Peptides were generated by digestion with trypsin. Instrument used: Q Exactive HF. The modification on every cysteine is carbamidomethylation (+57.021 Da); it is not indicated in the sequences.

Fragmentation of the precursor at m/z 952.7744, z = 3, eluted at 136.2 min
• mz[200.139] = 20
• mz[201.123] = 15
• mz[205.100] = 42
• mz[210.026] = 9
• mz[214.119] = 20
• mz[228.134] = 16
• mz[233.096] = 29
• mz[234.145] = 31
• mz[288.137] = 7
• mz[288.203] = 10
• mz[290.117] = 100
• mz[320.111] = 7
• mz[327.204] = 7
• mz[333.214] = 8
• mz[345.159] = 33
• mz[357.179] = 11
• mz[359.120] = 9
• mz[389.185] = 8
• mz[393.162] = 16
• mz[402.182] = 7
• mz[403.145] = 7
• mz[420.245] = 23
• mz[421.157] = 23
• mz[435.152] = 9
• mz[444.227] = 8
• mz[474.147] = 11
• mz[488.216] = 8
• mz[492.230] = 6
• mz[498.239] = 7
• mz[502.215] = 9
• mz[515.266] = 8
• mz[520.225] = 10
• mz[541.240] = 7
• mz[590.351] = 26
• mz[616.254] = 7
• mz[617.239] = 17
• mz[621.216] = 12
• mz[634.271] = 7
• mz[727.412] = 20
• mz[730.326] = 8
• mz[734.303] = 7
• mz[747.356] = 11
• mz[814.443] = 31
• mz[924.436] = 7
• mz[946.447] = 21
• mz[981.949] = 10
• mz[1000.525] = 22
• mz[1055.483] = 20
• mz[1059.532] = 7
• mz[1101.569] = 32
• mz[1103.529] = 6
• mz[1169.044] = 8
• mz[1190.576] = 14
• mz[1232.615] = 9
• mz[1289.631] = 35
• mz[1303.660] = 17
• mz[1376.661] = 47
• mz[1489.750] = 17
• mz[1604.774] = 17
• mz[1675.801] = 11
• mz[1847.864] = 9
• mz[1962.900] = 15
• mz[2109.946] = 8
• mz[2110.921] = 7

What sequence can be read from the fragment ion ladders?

The precursor, m/z 952.7744 with charge state 3+, has neutral mass 2855.301 Da.

y series read C-terminus first; origin at water plus a proton (19.018):
y2 234.145: +215.127 = maybe K + S; order not shown
y3 333.214: +99.069 = V
y4 420.245: +87.031 = S
y6 590.351: +170.106 = maybe A + V, or G + L/I; order not shown
y7 727.412: +137.061 = H
y8 814.443: +87.031 = S
y9 1000.525: +186.082 = W
y10 1101.569: +101.044 = T
y11 1232.615: +131.046 = M
y12 1289.631: +57.016 = G
y13 1376.661: +87.030 = S
y14 1489.750: +113.089 = L/I
y15 1604.774: +115.024 = D
y16 1675.801: +71.027 = A
y18 1847.864: +172.063 = maybe D + G; order not shown
y19 1962.900: +115.036 = a gap consistent with D
End of the y ladder to MH+: 893.41 = a gap, not read here

b ions: N-terminus first, starting mass one proton (1.007):
b2 233.096: +232.089 = maybe M + T; order not shown
b3 290.117: +57.021 = G
b4 421.157: +131.040 = M
b5 520.225: +99.068 = V
b6 634.271: +114.046 = N
b7 747.356: +113.085 = L/I

Given the precursor mass, the b ion at 747.356 and the y ion at 1962.900 break bonds that are 147.06 apart: F

So far the sequence reads {232.089}GMVNLF{115.036}{172.063}ADLSGMTWSH{170.106}SV{215.127}, with masses in place of the unread parts. L is written for L/I.

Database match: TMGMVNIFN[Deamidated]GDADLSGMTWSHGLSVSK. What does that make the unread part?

232.089 = TM (calculated 232.088)
115.036 = N[Deamidated] (calculated 115.027)
172.063 = GD (calculated 172.048)
170.106 = GL (calculated 170.106)
215.127 = SK (calculated 215.127)
Calculated mass 2855.293 Da; observed 2855.301 Da.

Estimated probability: 0.99
Assigned peaks:
200.139  int NI-CO
201.123  int LS
205.100  a2
214.119  int VN
228.134  int NI
233.096  b2
234.145  y2
288.137  int TW
290.117  b3
320.111  int MGM
327.204  int VNI
333.214  y3
345.159  int MVN
359.120  int N[Deamidated]GDA
389.185  int LSGM
393.162  a4
402.182  int GMVN
403.145  b4-H2O
420.245  y4
421.157  b4
435.152  int FN[Deamidated]GD
492.230  a5
502.215  b5-H2O
520.225  b5
590.351  y6
616.254  b6-H2O
617.239  b6-NH3
634.271  b6
727.412  y7
730.326  b7-NH3
747.356  b7
814.443  y8
924.436  y18²⁺
981.949  y19²⁺
1000.525  y9
1055.483  y20²⁺
1101.569  y10
1169.044  y22²⁺
1232.615  y11
1289.631  y12
1376.661  y13
1489.750  y14
1604.774  y15
1675.801  y16
1847.864  y18
1962.900  y19
2109.946  y20